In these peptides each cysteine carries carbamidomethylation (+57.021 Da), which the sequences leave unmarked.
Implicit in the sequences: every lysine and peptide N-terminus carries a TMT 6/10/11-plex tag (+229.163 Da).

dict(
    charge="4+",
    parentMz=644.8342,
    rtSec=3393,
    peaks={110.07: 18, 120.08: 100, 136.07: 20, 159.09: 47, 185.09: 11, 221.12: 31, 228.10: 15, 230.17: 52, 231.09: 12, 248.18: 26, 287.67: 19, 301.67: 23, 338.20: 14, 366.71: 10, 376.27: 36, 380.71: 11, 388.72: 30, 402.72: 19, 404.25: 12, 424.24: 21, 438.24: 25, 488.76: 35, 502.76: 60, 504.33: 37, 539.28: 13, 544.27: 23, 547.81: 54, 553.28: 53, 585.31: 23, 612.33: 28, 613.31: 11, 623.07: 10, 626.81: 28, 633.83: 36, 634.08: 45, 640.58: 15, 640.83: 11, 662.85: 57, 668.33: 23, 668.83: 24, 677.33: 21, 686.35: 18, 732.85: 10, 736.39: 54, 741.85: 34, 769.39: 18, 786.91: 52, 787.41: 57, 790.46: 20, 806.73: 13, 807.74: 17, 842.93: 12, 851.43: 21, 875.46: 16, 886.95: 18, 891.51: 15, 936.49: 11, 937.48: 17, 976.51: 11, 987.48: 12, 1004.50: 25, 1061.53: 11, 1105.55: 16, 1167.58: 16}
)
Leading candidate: RSETTAETFTEWTFRQK (prob. 99%)
Chemical formula: C109[13C]8H180N28[15N]2O35
Calculated mass: 2575.3436 Da
Precursor error: -13.9 ppm
Intensity explained: 70%
Backbone bonds with an ion: 11 of 16
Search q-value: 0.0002
From protein: Sodium channel regulatory subunit beta-1 (Scn1b, P97952)
Taxon: Mus musculus
Observed mass: 2575.308 Da
Order not shown by the fragments: R1-E3, W12-T13, F14-R15
Annotated peaks: {"120.08": "imm F", "502.76": "b7++", "787.41": "b5-NH3", "662.85": "y8++", "547.81": "y6++", "736.39": "y9++", "553.28": "b8++", "786.91": "y10++", "230.17": "cleaved tag", "159.09": "imm W", "504.33": "y2", "376.27": "y1", "741.85": "b11++", "626.81": "b9++", "612.33": "y7++", "438.24": "b6++", "1004.50": "b7", "668.83": "b10-H2O++ 13C", "301.67": "b3++", "585.31": "b3-NH3", "668.33": "b10-H2O++", "544.27": "b8-H2O++", "851.43": "y11++", "677.33": "b10++", "790.46": "y4-NH3", "402.72": "b5++", "686.35": "b4-NH3", "886.95": "y12++", "875.46": "b6", "1105.55": "b8", "640.58": "precursor-NH3++++", "891.51": "y5-NH3", "404.25": "y4++", "231.09": "int. ET", "987.48": "b7-NH3", "640.83": "precursor-NH3++++ 13C", "976.51": "a7", "732.85": "b11-H2O++"}

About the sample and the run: Organism(s): Mus musculus. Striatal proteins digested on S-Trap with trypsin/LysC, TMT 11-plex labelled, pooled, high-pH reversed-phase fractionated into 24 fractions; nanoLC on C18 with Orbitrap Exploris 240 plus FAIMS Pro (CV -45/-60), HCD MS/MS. Protein digestion was performed with trypsin. MS instrument: Orbitrap Exploris 240 | fragmentation: HCD.